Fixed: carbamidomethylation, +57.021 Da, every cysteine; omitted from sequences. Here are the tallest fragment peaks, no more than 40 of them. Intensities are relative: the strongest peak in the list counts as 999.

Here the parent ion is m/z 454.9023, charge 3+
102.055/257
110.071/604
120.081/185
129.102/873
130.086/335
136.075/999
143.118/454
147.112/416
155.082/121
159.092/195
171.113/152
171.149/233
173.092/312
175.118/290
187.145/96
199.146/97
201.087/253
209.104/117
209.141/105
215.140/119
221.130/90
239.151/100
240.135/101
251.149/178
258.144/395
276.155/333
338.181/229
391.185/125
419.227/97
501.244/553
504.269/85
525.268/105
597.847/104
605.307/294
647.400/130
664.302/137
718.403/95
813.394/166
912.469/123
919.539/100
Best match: AELHVAHWNSAK [secure]
Error: +0.8 ppm | Matched intensity: 41% | Taxon: Homo sapiens | Observed mass: 1361.685 Da
Labelled peaks:
129.10: y(1)-H2O
110.07: imm(H)
147.11: y(1)
130.09: y(1)-NH3
173.09: a(2)
605.31: y(5)
102.06: imm(E)
201.09: b(2)
159.09: imm(W)
813.39: y(7)
912.47: y(8)
525.27: y(9)^2
419.23: y(4)

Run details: The sample was taken from Homo sapiens. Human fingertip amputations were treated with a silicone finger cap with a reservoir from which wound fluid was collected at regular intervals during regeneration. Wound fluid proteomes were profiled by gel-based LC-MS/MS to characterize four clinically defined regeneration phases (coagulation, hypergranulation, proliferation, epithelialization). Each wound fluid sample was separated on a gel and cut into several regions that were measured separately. The sample: material: wound fluid; clinical group: fingertip amputation wound; treatment: silicone finger cap. The peptides result from digestion with trypsin. The instrument was Q Exactive HF.